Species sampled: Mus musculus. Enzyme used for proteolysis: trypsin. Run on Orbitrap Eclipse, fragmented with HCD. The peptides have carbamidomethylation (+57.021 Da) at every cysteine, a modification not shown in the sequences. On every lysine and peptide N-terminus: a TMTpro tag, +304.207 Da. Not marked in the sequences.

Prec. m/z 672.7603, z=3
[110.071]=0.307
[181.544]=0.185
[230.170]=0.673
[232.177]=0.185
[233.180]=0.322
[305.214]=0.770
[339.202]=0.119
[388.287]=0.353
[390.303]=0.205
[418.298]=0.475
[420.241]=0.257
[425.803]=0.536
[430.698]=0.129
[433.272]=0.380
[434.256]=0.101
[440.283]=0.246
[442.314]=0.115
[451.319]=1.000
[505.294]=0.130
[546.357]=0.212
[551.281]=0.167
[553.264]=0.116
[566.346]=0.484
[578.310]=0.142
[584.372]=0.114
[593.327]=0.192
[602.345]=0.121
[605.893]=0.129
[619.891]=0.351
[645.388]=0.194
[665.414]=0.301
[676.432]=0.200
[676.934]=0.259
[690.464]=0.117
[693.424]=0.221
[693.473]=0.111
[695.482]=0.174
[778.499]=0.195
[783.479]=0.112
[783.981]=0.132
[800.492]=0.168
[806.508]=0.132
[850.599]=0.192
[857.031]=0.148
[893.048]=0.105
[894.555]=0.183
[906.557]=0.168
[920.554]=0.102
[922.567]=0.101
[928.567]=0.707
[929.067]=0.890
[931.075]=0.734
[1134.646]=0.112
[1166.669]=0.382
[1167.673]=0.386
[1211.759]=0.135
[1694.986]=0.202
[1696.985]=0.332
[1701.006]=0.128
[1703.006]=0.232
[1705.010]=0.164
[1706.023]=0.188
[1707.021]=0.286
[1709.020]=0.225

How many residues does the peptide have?
Peptide length = 10 residues.

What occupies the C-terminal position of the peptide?
It is lysine (K).

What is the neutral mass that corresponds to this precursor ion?
First m/z − 1.00728, then × 3: 2015.259 Da.

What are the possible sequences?
LKPYGALVDK, 99%

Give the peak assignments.
mz,ion
305.214,intact tag
390.303,a(1)
418.298,b(1)
425.803,b(2)^2+
451.319,y(1)
566.346,y(2)
584.372,b(5)^2+
619.891,b(6)^2+
665.414,y(3)
676.432,b(7)^2+
676.934,b(7)^2+ iso1
693.424,int(KPY)
778.499,y(4)
783.479,b(9)^2+
783.981,b(9)^2+ iso1
850.599,b(2)
906.557,y(6)
1166.669,y(8)
1167.673,y(8) iso1

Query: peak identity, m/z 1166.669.
The annotation at m/z 1166.669 is y(8), which stands for the last 8 residues (PYGALVDK), charge 1+.

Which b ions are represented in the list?
b1, b2, b5, b6, b7 and b9.

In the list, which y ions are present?
y1, y2, y3, y4, y6 and y8.